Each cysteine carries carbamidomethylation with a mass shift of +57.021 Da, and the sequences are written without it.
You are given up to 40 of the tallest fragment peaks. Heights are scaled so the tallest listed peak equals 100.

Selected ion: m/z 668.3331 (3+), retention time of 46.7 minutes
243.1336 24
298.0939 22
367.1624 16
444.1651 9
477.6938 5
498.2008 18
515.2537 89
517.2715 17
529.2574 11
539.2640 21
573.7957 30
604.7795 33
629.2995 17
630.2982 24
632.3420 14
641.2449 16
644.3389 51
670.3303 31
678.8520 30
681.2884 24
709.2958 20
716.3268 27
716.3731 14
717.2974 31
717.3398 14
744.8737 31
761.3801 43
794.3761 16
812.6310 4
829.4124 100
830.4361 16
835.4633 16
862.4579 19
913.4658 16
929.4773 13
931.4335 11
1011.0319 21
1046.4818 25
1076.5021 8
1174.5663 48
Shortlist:
#1 FKEINEANEVLSNPENR (0.90)
PTMs: none
Mass error: +0.9 ppm
Intensity explained: 49%
Bonds covered: 7 of 16
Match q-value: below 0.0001
Precursor neutral mass: 2001.977 Da
Annotation: 243.13 [internal EI], 515.25 [y4], 529.26 [y9++], 629.30 [y5], 632.34 [b5], 644.34 [b11++], 678.85 [b12-H2O++], 716.33 [y6], 744.87 [b13++], 761.38 [b6], 829.41 [y7], 1174.57 [b10]

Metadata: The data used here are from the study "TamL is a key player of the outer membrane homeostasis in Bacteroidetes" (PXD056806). The sample analysed here came from Flavobacterium johnsoniae. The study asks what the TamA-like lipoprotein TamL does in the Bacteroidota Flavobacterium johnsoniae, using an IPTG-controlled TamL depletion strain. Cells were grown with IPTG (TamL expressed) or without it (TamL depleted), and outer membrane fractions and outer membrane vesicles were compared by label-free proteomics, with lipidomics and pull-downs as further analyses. Proteolysis: trypsin. Run on timsTOF Pro.